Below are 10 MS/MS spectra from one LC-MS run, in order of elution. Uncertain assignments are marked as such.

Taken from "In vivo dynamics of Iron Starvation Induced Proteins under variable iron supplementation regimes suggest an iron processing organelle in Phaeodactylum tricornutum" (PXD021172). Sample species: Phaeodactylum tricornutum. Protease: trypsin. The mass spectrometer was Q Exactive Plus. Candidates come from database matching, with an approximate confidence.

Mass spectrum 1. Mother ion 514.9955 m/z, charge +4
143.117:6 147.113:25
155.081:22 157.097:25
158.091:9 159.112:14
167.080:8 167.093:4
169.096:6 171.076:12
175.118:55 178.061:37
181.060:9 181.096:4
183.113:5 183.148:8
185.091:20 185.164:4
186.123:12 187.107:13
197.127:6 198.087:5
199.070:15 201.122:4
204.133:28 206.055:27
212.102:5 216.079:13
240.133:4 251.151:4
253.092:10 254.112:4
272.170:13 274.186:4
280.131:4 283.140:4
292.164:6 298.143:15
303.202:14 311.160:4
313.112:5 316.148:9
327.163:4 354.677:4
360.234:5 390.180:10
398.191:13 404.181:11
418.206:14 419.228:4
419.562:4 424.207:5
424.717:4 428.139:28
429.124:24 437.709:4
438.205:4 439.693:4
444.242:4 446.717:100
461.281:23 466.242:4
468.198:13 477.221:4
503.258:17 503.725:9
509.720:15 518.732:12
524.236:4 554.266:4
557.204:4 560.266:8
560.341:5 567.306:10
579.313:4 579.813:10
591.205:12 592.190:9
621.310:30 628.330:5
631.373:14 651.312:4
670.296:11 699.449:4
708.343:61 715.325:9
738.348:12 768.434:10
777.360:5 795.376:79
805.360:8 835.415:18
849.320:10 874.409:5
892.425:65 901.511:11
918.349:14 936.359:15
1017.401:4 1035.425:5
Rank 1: QSDDYKESVLPSSC[Carbamidomethyl]TK[Carbamidomethyl]R
Confidence: good
Observed mass: 2055.953 Da
Peak labels:
157.097: PS-CO internal
158.091: y1-NH3
159.112: SV-CO internal
167.080: PS-H2O internal
169.096: SV-H2O internal
175.118: y1
185.091: PS internal
187.107: SV internal
198.087: b2-H2O
199.070: b2-NH3
292.164: YK internal
311.160: y4^2+
313.112: b3-H2O
316.148: ESV internal
354.677: y5^2+
360.234: y2
398.191: y6^2+
428.139: b4-H2O
429.124: b4-NH3
437.709: y7-H2O^2+
438.205: y7-NH3^2+
444.242: KESV internal
446.717: y7^2+
461.281: y3
503.258: y8^2+
591.205: b5-H2O
592.190: b5-NH3
621.310: y4
708.343: y5
777.360: y6-H2O
795.376: y6
849.320: b7-NH3
874.409: y7-H2O
892.425: y7
936.359: b8-NH3
1035.425: b9-NH3

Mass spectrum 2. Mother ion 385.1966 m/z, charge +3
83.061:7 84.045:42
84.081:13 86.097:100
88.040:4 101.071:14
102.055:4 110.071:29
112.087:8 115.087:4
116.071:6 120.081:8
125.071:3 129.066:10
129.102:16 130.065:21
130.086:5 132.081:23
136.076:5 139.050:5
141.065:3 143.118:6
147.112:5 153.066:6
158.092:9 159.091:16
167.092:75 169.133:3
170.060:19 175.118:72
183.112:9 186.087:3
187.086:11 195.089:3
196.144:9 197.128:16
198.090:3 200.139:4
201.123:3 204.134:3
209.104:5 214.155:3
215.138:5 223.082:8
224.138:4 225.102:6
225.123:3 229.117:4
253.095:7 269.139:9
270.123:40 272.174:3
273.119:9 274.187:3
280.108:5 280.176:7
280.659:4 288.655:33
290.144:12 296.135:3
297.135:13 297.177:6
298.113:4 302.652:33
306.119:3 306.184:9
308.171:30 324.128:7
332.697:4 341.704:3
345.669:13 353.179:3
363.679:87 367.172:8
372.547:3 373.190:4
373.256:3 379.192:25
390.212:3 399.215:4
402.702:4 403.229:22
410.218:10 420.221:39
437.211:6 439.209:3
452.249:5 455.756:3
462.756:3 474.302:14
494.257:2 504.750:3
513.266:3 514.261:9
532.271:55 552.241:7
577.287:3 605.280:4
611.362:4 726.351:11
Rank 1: QWLH[Carbamidomethyl]EIDR
Confidence: fair
Observed mass: 1152.568 Da
Peak labels:
84.045: imm(E-H2O)
86.097: imm(L/I)
88.040: imm(D)
101.071: a1
102.055: imm(E)
110.071: imm(H)
112.087: imm(R-NH3)
158.092: y1-NH3
159.091: imm(W)
175.118: y1
201.123: ID-CO internal
229.117: ID internal
273.119: y2-NH3
280.176: LH[Carbamidomethyl]-CO internal
290.144: y2
296.135: H[Carbamidomethyl]E-CO internal
297.135: b2-H2O
302.652: b4-H2O^2+
306.119: H[Carbamidomethyl]E-H2O internal
308.171: LH[Carbamidomethyl] internal
324.128: H[Carbamidomethyl]E internal
363.679: y5^2+
367.172: b5-H2O^2+
379.192: precursor-H2O^3+
403.229: y3
410.218: b3-H2O
420.221: y6^2+
437.211: LH[Carbamidomethyl]E internal
504.750: y7-NH3^2+
514.261: y4-H2O
532.271: y4
552.241: H[Carbamidomethyl]EID internal
577.287: precursor^2+
605.280: b4-NH3
726.351: y5

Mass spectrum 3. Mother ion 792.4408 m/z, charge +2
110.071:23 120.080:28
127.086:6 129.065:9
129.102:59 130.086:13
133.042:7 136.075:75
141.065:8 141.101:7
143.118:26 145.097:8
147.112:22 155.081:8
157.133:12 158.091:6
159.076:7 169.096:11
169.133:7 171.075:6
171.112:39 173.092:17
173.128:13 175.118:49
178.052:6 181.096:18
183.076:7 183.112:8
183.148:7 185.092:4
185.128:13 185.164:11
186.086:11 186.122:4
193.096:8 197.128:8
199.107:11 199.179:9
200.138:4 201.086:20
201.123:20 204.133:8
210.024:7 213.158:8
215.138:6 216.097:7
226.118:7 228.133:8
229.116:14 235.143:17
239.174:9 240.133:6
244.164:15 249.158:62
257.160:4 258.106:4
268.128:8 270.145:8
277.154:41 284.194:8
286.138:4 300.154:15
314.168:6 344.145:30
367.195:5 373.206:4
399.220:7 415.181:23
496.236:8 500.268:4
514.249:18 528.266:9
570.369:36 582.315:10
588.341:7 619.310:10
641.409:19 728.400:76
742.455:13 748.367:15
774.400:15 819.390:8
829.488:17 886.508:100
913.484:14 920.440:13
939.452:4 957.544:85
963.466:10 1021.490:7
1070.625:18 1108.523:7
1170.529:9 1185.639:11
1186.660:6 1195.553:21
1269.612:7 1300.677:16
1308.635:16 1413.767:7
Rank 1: VALDDLAGSTAPLK[Carbamidomethyl]R
Confidence: fair
Observed mass: 1582.867 Da
Peak labels:
143.118: a2
158.091: y1-NH3
171.112: b2
175.118: y1
216.097: AGS internal
270.145: TAP internal
284.194: b3
300.154: ALD internal
344.145: LDD internal
399.220: b4
415.181: ALDD internal
496.236: b5-H2O
514.249: b5
570.369: y4
641.409: y5
742.455: y6
829.488: y7
886.508: y8
957.544: y9
1070.625: y10
1185.639: y11
1300.677: y12
1413.767: y13

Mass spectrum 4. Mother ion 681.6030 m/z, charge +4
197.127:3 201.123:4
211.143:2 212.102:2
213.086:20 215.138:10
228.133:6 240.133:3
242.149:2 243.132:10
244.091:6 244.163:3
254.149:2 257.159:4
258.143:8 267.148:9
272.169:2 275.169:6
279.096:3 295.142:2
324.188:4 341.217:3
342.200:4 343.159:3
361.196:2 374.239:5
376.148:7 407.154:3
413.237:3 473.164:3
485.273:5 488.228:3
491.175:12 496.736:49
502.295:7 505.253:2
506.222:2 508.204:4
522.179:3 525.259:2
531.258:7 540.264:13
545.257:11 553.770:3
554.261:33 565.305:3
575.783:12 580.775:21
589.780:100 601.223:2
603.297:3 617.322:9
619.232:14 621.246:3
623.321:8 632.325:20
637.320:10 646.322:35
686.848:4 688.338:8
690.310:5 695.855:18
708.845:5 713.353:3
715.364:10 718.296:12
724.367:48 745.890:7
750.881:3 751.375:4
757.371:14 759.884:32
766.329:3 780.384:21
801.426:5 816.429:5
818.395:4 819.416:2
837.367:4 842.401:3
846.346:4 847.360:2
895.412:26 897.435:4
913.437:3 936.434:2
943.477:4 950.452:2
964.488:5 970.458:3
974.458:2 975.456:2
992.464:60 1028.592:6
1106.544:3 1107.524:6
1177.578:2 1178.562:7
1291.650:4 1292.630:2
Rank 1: ELVAYHEAGHAIVGALVPDYDQVQK picked at isotope +1
Confidence: firm
Observed mass: 2722.383 Da (M+1 peak)
Peak labels:
197.127: VP internal
213.086: PD internal
215.138: a2
228.133: QV internal
242.149: GAL internal
243.132: b2
244.091: DQ internal
257.159: y2-H2O
258.143: y2-NH3
275.169: y2
279.096: DY internal
324.188: b3-H2O
341.217: AIVG internal
342.200: b3
343.159: DQV internal
374.239: y3
376.148: PDY internal
407.154: YDQ internal
413.237: b4
485.273: y4-NH3
491.175: PDYD internal
496.736: y8^2+
502.295: y4
506.222: YDQV internal
522.179: DYDQ internal
545.257: b10-H2O^2+
554.261: b10^2+
580.775: b11-H2O^2+
589.780: b11^2+
617.322: y5
619.232: PDYDQ internal
637.320: b12-H2O^2+
646.322: b12^2+
686.848: b13-H2O^2+
695.855: b13^2+
713.353: b6
715.364: b14-H2O^2+
718.296: PDYDQV internal
724.367: b14^2+
750.881: b15-H2O^2+
759.884: b15^2+
780.384: y6
816.429: b16^2+
842.401: b7
895.412: y7
913.437: b8
970.458: b9
974.458: y8-H2O
975.456: y8-H2O M+1
992.464: y8
1107.524: b10
1178.562: b11

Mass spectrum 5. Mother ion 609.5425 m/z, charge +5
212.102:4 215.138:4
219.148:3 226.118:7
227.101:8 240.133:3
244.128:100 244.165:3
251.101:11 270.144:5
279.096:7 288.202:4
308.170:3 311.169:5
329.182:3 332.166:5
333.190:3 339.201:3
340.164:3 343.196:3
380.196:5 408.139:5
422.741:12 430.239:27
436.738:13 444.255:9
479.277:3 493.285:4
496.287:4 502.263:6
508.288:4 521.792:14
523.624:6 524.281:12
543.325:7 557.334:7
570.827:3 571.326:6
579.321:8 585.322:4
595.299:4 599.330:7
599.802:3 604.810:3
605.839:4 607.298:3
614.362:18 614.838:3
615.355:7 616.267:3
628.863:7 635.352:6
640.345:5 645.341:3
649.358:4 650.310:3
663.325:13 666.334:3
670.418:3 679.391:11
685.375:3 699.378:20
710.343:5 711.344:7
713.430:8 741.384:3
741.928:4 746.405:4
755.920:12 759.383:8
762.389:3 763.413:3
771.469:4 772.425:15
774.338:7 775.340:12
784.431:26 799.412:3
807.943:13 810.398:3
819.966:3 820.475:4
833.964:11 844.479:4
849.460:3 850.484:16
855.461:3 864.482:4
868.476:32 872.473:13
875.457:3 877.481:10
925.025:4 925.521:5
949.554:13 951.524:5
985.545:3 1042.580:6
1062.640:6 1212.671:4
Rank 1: LNHHLSGLLGVSSLAWTGHIVHVAIPASR picked at isotope +1
Confidence: firm
Observed mass: 3042.676 Da (M+1 peak)
Peak labels:
226.118: GVS-H2O internal
244.128: GVS internal
308.170: b5^2+
333.190: y3
380.196: b7^2+
430.239: y4
436.738: b8^2+
493.285: b9^2+
521.792: b10^2+
543.325: y5
571.326: b11^2+
605.839: b12-H2O^2+
614.362: y6
614.838: b12^2+
628.863: y12^2+
649.358: b13-H2O^2+
679.391: y13^2+
713.430: y7
741.384: b7-H2O
759.383: b7
763.413: y14-H2O^2+
772.425: y14^2+
807.943: y15^2+
844.479: a8
850.484: y8
864.482: y16^2+
872.473: b8
949.554: y9
951.524: y18^2+
985.545: b9
1042.580: b10
1062.640: y10

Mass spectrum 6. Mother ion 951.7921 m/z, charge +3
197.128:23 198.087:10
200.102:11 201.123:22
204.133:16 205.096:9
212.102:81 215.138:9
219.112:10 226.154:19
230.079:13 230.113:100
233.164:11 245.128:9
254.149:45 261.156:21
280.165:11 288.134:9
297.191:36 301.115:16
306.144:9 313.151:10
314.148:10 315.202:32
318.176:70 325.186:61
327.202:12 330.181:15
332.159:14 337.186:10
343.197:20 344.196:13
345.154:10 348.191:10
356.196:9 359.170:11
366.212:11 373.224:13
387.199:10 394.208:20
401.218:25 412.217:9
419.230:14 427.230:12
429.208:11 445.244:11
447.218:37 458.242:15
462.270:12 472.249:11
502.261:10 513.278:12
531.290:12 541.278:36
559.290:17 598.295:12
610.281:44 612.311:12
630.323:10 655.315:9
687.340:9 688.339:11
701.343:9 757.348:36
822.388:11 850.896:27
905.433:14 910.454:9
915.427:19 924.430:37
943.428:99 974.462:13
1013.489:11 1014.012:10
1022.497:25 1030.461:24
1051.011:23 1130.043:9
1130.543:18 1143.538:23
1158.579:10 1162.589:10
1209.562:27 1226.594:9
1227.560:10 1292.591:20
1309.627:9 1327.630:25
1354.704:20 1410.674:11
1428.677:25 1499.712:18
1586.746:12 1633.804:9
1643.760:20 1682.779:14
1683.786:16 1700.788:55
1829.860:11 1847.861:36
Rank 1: unassigned
Observed mass: 2852.354 Da

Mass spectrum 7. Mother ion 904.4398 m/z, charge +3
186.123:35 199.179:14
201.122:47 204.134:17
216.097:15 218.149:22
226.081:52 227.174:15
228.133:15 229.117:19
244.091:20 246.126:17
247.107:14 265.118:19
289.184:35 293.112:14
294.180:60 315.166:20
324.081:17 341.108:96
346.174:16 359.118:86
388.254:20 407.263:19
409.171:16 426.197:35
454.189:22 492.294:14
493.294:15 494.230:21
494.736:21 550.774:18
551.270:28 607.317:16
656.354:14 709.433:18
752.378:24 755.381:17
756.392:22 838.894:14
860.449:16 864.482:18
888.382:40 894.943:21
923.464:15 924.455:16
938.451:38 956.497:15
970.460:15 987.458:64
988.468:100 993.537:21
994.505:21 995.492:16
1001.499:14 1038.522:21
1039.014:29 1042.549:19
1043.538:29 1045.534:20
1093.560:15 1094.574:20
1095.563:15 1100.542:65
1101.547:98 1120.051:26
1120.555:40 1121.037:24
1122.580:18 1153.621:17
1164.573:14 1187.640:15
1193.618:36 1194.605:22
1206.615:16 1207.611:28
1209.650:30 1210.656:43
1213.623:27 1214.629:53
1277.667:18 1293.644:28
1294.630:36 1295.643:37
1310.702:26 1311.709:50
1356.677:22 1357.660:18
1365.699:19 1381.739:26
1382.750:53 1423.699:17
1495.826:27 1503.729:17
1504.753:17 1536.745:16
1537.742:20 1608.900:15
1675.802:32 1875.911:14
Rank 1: ENDIYTVSLGDFYAEESRDVIFK picked at isotope +1
Confidence: firm
Observed mass: 2710.298 Da (M+1 peak)
Peak labels:
204.134: y3^2+
216.097: a2
226.081: b2-H2O
244.091: b2
294.180: y2
341.108: b3-H2O
359.118: b3
407.263: y3
454.189: b4-H2O
752.378: y12^2+
864.482: y7
894.943: y15^2+
938.451: y16^2+
993.537: y8
1038.522: y18^2+
1120.051: y19^2+
1120.555: y19^2+ M+1
1122.580: y9
1193.618: y10
1356.677: y11
1503.729: y12
1675.802: y14
1875.911: y16

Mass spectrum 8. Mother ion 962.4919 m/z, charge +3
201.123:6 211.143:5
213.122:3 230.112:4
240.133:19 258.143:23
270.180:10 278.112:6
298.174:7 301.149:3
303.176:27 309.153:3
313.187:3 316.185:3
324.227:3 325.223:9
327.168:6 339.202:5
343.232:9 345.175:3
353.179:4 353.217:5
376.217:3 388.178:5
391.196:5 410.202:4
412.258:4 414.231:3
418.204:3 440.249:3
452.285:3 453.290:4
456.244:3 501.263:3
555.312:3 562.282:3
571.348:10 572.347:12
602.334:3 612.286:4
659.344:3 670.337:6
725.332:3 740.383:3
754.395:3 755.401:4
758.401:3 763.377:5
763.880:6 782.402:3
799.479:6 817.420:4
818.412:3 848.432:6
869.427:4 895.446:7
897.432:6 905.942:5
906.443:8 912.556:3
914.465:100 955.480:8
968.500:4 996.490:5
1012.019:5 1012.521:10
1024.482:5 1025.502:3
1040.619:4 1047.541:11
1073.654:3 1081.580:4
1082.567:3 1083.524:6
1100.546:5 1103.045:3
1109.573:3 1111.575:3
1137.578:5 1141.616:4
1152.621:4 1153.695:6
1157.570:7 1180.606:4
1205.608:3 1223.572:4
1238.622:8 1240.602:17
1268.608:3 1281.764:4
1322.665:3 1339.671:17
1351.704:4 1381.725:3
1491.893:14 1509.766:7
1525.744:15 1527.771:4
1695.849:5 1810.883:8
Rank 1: ELTAFVADAGVDM[Oxidation]SRNEIAATFLALDK picked at isotope +1
Confidence: speculative
Observed mass: 2884.454 Da (M+1 peak)
Peak labels:
316.185: a3
562.282: b5
848.432: y15^2+
897.432: y16-NH3^2+
905.942: y16^2+
906.443: y16^2+ M+1
955.480: y17^2+
1695.849: y15
1810.883: y16

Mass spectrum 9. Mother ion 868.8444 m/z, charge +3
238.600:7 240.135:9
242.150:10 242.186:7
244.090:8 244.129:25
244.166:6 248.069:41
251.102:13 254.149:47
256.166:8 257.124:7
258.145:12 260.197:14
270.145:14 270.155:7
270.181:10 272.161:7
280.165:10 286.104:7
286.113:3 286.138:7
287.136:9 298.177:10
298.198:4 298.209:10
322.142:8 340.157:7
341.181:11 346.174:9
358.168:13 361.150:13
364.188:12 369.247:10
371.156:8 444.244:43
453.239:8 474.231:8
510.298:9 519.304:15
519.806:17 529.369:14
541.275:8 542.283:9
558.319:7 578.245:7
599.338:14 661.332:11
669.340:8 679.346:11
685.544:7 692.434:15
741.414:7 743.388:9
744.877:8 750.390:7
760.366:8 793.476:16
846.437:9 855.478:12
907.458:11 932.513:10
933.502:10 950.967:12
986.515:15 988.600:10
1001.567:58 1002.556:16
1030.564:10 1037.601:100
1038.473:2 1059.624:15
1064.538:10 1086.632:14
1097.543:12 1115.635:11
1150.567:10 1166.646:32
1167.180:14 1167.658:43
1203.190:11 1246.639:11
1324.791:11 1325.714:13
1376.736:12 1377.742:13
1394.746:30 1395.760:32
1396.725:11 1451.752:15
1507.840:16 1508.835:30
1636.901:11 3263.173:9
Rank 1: VTASQAALLLKLDIEPFTYGLVLK picked at isotope +1
Confidence: good
Observed mass: 2603.511 Da (M+1 peak)
Peak labels:
242.186: y2-H2O
244.166: a3
254.149: b3-H2O
256.166: AAL internal
260.197: y2
270.181: GLV internal
272.161: b3
287.136: ASQ internal
298.209: ALL internal
322.142: TYG internal
341.181: b4-H2O
346.174: PFT internal
369.247: AALL internal
510.298: y9-H2O^2+
519.304: y9^2+
519.806: y9^2+ M+1
529.369: y5
679.346: PFTYGL internal
692.434: y6
793.476: y7
1037.601: y9
1166.646: y10
1167.658: y10 M+1
1324.791: b13
1376.736: y12-H2O
1377.742: y12-NH3
1394.746: y12
1395.760: y12 M+1
1507.840: y13
1508.835: y13 M+1

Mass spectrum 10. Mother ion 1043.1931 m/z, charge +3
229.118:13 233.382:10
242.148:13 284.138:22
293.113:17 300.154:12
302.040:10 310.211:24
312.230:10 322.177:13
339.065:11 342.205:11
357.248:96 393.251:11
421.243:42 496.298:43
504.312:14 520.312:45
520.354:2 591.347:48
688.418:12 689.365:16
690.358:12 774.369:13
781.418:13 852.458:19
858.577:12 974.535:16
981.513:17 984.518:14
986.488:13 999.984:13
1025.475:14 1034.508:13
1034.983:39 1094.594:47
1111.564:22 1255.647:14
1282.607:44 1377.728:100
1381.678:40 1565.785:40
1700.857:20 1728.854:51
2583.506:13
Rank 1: YEGEINSSC[Carbamidomethyl]VSTPLVLPWIEAGLDALHR picked at isotope +1
Confidence: good
Observed mass: 3126.557 Da (M+1 peak)
Peak labels:
242.148: AGL internal
293.113: b2
300.154: GEI internal
310.211: PLV internal
496.298: y4
689.365: y12^2+
781.418: y7
852.458: y8
981.513: y9
1094.594: y10
1377.728: y12